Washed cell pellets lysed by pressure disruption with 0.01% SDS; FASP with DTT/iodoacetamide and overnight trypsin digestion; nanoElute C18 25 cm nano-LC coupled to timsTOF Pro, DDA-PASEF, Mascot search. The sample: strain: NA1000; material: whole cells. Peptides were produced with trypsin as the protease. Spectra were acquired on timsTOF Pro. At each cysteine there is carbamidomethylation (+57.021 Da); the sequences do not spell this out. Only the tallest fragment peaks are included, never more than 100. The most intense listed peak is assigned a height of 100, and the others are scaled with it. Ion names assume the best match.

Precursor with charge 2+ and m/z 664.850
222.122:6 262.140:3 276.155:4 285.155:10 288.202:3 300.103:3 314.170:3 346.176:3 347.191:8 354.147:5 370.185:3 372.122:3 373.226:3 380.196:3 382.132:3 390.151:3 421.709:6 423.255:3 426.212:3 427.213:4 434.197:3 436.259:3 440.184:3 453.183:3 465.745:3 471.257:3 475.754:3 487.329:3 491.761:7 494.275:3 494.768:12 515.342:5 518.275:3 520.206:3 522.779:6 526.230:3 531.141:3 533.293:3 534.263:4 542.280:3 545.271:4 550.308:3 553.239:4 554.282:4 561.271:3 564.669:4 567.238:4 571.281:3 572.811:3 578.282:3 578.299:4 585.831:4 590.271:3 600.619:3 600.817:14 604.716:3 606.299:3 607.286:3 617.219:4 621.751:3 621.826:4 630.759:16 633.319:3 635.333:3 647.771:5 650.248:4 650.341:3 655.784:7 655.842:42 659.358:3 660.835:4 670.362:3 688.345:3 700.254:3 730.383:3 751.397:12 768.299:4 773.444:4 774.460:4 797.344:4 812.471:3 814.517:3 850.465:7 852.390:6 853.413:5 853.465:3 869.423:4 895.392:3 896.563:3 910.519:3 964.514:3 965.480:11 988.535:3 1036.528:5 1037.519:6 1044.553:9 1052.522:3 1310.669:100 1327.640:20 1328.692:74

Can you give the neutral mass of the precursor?
1327.685 Da, calculated as (m/z − 1.00728) × 2.

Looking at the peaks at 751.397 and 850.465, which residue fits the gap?
The interval measures 99.068 and matches valine (V), residue mass 99.068.

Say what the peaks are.
m/z 276.16: y(2)
m/z 347.19: y(3)
m/z 751.40: y(7)
m/z 850.47: y(8)
m/z 494.28: y(9)++
m/z 1044.55: y(10)
m/z 522.78: y(10)++
m/z 600.82: y(12)++
m/z 285.16: b(3)
m/z 578.30: b(6)
m/z 635.33: b(7)
m/z 869.42: b(9)
m/z 491.76: b(10)++
m/z 561.27: b(6)-NH3
m/z 688.35: b(8)-H2O
m/z 852.39: b(9)-NH3
m/z 426.21: b(9)-H2O++
m/z 964.51: b(10)-H2O
m/z 965.48: b(10)-NH3
m/z 1036.53: b(11)-NH3
m/z 518.28: b(11)-H2O++
m/z 550.31: a(6)
m/z 655.84: precursor-H2O++
m/z 1328.69: precursor
m/z 314.17: int LAE

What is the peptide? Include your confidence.
QGVGHVGAYLAEK
Probability correct: 0.99

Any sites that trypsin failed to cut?
No.